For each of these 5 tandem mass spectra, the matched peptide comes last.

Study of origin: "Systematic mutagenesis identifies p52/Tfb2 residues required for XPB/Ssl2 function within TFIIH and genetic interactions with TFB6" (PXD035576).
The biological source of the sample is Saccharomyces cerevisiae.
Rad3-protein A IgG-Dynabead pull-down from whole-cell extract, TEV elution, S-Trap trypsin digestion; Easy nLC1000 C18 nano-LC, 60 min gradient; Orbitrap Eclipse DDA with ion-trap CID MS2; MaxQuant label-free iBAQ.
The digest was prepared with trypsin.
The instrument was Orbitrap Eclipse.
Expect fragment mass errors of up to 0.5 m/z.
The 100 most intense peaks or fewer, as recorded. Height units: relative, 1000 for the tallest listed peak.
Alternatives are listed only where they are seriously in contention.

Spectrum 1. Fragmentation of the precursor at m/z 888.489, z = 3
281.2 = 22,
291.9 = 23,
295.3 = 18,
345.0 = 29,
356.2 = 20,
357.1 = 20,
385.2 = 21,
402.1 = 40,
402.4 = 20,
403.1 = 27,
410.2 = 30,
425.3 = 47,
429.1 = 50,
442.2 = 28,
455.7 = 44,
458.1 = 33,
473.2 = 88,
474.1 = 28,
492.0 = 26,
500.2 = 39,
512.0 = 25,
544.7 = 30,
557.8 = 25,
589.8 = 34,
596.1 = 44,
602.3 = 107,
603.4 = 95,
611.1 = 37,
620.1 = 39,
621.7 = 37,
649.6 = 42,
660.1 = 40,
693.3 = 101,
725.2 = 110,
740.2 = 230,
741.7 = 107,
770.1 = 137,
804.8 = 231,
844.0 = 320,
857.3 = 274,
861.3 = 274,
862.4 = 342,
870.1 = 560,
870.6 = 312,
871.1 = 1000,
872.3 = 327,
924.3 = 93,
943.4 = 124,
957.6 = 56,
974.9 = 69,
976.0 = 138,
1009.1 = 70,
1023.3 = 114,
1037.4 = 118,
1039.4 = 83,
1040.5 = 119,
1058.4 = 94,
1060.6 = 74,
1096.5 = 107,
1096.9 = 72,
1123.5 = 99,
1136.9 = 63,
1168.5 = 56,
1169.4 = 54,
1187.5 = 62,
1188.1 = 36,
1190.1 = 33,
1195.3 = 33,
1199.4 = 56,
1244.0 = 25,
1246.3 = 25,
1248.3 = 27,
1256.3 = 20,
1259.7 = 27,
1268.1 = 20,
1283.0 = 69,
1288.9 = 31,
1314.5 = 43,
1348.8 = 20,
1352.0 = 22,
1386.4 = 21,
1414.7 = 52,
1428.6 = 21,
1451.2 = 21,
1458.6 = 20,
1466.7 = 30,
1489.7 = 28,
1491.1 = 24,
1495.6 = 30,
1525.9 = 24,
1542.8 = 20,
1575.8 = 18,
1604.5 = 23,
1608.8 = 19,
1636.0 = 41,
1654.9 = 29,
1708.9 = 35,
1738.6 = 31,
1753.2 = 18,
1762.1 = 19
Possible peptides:
1. KFILELIETVYEEILDLEANLR (prob. 0.99)
Modifications: none; Molecular formula: C123H199N27O38; Explained intensity: 22%; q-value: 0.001; Protein match: Deadenylation-dependent mRNA-decapping factor PAT1 (PAT1, P25644); Order taken from the database: F2-I7, E8-Y11, L15-D16, N20-R22
Peak annotations: 402.1: y3; 473.2: y4; 602.3: y5; 943.4: y8; 1314.5: y11; 1268.1: y21++; 857.3: b7; 740.2: b12++; 804.8: b13++; 861.3: b14++; 974.9: b16++; 1096.5: b18++; 1039.4: y9-NH3; 1023.3: b17-NH3++; 474.1: y4 isotope

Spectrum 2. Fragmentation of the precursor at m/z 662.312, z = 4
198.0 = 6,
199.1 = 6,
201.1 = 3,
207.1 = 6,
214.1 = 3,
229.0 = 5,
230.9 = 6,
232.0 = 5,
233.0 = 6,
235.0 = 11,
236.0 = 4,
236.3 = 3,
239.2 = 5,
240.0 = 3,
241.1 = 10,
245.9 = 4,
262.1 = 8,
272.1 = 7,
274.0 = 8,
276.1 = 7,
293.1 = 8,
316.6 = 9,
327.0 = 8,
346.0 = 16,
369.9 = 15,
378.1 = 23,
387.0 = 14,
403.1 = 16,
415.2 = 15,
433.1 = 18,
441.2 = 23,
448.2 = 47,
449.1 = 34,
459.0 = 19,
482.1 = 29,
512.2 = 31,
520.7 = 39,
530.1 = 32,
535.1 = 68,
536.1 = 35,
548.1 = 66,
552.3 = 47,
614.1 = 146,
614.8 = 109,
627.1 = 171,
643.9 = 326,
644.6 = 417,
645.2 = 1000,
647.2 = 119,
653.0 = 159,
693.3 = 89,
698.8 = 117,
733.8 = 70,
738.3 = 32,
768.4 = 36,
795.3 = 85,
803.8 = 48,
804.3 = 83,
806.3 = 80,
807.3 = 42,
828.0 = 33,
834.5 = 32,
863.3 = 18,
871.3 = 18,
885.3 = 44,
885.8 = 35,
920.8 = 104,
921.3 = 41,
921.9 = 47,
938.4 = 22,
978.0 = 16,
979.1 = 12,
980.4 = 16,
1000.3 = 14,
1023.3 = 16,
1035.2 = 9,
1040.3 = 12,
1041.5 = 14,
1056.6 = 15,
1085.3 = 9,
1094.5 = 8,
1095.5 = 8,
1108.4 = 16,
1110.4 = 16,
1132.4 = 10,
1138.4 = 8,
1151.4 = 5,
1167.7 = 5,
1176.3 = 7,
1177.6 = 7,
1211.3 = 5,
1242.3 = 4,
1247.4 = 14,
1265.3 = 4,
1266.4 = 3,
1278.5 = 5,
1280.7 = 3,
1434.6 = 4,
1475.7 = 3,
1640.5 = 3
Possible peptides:
1. GHSHIVQDCTLTADGAYALSASWDK (prob. 0.90)
Protein match: Small ribosomal subunit protein RACK1 (ASC1, P38011)
Peak annotations: 448.2: y3; 535.1: y4; 693.3: y6; 806.3: y7; 520.7: y9++; 647.2: b12++; 768.4: b15++; 804.3: b16++; 885.3: b17++; 920.8: b18++; 733.8: b22+++; 698.8: b21-H2O+++; 795.3: b16-NH3++ or b16-H2O++; 807.3: y7 isotope

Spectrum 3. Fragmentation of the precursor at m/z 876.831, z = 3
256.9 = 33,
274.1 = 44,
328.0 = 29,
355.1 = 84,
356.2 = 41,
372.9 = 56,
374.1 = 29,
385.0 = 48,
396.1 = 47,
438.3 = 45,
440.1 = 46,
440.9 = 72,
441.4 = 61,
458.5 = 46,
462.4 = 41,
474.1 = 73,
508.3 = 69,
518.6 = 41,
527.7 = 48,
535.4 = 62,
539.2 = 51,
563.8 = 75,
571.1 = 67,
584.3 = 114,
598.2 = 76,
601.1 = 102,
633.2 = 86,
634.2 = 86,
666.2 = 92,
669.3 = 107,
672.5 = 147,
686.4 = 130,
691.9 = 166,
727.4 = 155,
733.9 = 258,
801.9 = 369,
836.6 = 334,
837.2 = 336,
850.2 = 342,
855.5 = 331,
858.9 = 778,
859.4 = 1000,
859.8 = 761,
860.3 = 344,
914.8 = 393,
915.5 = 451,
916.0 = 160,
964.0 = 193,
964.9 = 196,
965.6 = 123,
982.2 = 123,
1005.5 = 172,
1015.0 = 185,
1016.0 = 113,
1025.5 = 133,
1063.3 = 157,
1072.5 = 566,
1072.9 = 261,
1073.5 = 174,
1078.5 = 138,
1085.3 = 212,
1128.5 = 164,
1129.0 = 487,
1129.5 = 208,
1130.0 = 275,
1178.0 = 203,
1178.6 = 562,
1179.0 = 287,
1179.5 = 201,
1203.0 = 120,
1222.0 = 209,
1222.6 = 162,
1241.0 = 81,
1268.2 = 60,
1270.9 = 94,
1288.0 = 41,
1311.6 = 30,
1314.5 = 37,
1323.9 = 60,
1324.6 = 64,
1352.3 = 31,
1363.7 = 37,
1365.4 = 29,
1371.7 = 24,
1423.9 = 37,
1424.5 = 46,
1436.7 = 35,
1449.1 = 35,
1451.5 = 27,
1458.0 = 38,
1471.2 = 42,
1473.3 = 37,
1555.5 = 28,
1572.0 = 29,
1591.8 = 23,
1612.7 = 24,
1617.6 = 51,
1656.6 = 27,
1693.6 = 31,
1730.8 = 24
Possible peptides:
1. WSVLDTVLLTVISFHLIQAPFTK (prob. 0.98)
Modifications: none; Molecular formula: C127H198N28O32; Explained intensity: 22%; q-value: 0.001; Protein match: Dol-P-Man:Man(7)GlcNAc(2)-PP-Dol alpha-1,6-mannosyltransferase (ALG12, P53730); Order taken from the database: T10-K23
Peak annotations: 801.9: y14++; 914.8: y16++; 964.0: y17++; 1015.0: y18++; 1072.5: y19++; 1129.0: y20++; 1178.6: y21++; 1222.0: y22++; 274.1: b2; 601.1: b5; 1063.3: y19-H2O++; 355.1: b3-H2O

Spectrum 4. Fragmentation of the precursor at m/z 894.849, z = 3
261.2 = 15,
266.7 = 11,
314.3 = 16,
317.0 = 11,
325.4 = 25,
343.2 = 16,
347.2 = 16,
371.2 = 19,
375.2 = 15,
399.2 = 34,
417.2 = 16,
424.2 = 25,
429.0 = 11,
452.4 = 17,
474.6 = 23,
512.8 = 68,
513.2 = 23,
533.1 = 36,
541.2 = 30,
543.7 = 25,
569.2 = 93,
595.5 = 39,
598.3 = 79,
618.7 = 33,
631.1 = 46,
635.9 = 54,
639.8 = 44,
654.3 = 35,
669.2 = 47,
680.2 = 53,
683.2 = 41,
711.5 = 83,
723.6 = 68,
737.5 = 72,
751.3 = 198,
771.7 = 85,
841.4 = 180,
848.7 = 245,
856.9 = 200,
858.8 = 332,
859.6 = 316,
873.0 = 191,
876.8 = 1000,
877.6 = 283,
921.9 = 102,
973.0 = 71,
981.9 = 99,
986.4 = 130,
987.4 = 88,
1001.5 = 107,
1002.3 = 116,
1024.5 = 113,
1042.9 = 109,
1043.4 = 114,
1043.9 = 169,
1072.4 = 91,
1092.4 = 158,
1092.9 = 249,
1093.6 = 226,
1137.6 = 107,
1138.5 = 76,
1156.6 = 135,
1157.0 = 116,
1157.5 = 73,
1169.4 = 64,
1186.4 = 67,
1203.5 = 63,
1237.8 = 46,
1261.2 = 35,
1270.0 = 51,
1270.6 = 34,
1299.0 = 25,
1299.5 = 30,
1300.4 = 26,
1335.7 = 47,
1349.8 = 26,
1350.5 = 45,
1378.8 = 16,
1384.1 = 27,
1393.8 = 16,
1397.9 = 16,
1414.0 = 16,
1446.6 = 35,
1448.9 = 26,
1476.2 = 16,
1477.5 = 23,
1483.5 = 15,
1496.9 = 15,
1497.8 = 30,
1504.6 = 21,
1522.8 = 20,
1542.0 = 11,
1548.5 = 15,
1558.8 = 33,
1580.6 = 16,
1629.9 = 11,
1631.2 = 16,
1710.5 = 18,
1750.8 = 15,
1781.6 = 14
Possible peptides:
1. GSIIKVLEALIVFLNAHLAFNSANK (prob. 0.99)
Modifications: none; Molecular formula: C125H204N32O33; Explained intensity: 31%; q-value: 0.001; Protein match: General transcription and DNA repair factor IIH subunit TFB4 (TFB4, Q12004); Order taken from the database: G1-I4, A9-L10, H17-L18, N21-K25
Peak annotations: 533.1: y5; 680.2: y6; 751.3: y7; 1001.5: y9; 1072.4: y10; 1186.4: y11; 1299.5: y12; 1446.6: y13; 921.9: y17++; 986.4: y18++; 1043.4: y19++; 1092.9: y20++; 1156.6: y21++; 771.7: y21+++; 598.3: b6; 711.5: b7; 1024.5: b10; 512.8: b10++; 1137.6: b11; 569.2: b11++; 1496.9: b14; 841.4: b16++; 1002.3: b19++; 1138.5: b11 isotope; 1300.4: y12 isotope

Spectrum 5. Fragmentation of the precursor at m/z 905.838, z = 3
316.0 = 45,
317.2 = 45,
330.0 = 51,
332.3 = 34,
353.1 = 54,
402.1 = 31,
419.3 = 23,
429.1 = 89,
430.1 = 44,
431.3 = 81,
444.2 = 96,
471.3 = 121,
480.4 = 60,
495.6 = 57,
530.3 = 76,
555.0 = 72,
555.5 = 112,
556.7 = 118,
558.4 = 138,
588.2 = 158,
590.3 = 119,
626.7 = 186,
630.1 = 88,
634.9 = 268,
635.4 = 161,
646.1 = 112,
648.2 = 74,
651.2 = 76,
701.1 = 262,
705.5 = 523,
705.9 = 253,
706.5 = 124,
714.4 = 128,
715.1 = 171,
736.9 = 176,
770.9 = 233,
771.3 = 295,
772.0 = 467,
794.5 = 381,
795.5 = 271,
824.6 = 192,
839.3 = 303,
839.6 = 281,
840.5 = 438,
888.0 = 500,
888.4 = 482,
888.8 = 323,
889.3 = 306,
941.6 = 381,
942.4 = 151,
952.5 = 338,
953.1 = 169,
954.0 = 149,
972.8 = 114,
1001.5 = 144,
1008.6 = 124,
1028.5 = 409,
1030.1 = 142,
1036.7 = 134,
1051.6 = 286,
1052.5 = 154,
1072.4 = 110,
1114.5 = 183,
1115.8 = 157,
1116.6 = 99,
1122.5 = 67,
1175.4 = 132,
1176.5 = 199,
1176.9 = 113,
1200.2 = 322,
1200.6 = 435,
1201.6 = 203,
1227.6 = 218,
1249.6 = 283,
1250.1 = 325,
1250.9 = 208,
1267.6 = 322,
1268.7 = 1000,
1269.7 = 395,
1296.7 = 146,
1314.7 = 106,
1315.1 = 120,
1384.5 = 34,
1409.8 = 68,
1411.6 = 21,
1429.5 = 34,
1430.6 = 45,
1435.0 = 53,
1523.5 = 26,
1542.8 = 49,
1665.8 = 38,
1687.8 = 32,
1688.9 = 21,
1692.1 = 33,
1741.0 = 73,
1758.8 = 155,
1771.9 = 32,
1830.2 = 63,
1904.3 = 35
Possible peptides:
1. IGPGMVSVFLILSILFSFFCNLVAK (prob. 0.90)
Protein match: Vacuolar transporter chaperone complex subunit 4 (VTC4, P47075)
Peak annotations: 794.5: y7; 941.6: y8; 471.3: y8++; 1028.5: y9; 1175.4: y10; 555.5: b6; 1001.5: b10; 1114.5: b11; 1227.6: b12; 1314.7: b13; 714.4: b14++; 771.3: b15++; 1687.8: b16; 888.0: b17++; 1200.6: b22++; 1250.1: b23++; 1296.7: b13-H2O; 1409.8: b14-H2O; 705.5: b14-H2O++; 952.5: b18-H2O++; 942.4: y8 isotope; 1688.9: b16 isotope